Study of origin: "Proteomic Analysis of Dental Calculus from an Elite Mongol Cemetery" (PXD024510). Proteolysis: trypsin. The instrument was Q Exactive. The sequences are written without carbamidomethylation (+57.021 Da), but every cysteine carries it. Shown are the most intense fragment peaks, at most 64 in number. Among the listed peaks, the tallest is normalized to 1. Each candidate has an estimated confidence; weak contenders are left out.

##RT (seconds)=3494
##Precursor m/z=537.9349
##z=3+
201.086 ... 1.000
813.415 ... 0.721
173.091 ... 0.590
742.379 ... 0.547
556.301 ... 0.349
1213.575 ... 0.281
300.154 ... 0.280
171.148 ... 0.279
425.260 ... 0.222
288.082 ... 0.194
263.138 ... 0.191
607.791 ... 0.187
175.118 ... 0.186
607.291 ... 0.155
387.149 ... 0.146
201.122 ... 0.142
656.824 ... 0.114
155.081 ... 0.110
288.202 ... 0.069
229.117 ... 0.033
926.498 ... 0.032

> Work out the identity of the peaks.
b2	201.09
y6	813.42
a2	173.09
y5	742.38
y4	556.30
y10	1213.58
b3	300.15
y3	425.26
internal GDD	288.08
y10²⁺ M+1	607.79
y1	175.12
y10²⁺	607.29
internal VGDD	387.15
internal EV-CO	201.12
y11²⁺	656.82
y2	288.20
internal EV	229.12
y7	926.50

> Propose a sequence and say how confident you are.
1) AEVVGDDIAWMHLR	confident, 99%

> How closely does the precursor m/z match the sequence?
Against the calculated m/z of 537.9364, the error is -2.9 ppm.

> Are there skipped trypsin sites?
The peptide contains none.

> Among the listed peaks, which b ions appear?
b2 and b3.

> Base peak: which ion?
The peak at m/z 201.086 is the ion b2, which here means the first 2 residues (AE), charge 1+.